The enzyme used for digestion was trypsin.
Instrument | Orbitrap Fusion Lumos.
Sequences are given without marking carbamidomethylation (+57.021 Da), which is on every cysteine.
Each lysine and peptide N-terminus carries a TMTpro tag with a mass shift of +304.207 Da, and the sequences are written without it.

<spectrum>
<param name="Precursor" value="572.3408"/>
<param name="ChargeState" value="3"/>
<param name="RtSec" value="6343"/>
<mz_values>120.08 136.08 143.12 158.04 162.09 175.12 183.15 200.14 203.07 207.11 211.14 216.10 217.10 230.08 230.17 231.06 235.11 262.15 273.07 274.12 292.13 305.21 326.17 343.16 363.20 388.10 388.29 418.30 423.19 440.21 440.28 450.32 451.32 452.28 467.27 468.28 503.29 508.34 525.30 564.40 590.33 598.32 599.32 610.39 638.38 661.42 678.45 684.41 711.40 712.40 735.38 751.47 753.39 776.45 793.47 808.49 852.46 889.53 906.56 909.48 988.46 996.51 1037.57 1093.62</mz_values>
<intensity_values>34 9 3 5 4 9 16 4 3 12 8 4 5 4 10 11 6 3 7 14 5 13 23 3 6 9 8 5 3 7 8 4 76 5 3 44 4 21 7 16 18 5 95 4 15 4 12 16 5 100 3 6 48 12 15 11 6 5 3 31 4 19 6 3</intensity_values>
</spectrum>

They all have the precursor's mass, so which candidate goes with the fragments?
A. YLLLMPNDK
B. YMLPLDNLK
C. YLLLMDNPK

YMLPLDNLK, option B. The matched b and y ions number 2 for A, 9 for B and 2 for C.

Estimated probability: 99%
Labelled peaks: 712.40 is b3, 599.32 is b2, 451.32 is y1, 468.28 is b1, 326.17 is int(PLD), 183.15 is int(LP-CO), 684.41 is a3, 564.40 is y2, 793.47 is y4, 305.21 is cleaved tag, 776.45 is y4-NH3, 678.45 is y3, 136.08 is Imm-Y, 211.14 is int(LP), 440.28 is a1, 440.21 is int(PLDN), 1037.57 is b6, 889.53 is y5-NH3, 661.42 is y3-NH3, 230.08 is int(DN), 343.16 is int(LDN), 906.56 is y5